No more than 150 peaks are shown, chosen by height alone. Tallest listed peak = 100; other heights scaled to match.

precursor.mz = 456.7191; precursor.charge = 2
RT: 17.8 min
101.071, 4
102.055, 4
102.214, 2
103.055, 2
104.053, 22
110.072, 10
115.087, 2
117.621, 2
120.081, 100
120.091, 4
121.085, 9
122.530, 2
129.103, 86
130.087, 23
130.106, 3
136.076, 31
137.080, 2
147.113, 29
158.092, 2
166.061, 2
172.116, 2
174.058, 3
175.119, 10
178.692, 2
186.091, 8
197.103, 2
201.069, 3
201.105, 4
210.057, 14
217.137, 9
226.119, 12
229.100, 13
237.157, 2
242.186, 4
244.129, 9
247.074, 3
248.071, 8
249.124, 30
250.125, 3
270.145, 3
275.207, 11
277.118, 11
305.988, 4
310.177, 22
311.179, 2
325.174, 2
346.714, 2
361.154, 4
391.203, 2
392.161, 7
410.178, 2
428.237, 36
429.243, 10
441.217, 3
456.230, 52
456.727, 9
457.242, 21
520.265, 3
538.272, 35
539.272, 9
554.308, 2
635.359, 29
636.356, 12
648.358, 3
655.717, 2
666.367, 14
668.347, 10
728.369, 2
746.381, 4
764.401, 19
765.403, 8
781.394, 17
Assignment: MDKPMYK (prob. 99%)
PTMs: none
Formula: C40H65N9O11S2
Calculated monoisotopic mass: 911.4245 Da
Share of listed intensity explained: 36%
Bond coverage: 6 of 6
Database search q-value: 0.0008
Protein: Uridylate kinase (pyrH, Q185S7)
Residues the ladder does not order: none
What each peak is: 104.053 (imm. M), 129.103 (y1-H2O), 130.087 (y1-NH3), 130.106 (y1-H2O iso1), 136.076 (imm. Y), 137.080 (imm. Y iso1), 147.113 (y1), 247.074 (b2), 310.177 (y2), 311.179 (y2 iso1), 325.174 (y5-NH3²⁺), 391.203 (y6²⁺), 441.217 (y3), 538.272 (y4), 539.272 (y4 iso1), 666.367 (y5), 781.394 (y6)

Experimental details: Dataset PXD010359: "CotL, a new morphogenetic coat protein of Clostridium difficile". The sample analysed here came from Clostridioides difficile 630. Experimental condition: strain: 630; material: spores; extract: total spore proteins, urea 8 M. Proteolytic enzyme: trypsin. How were the spectra acquired? On Q Exactive HF, using HCD.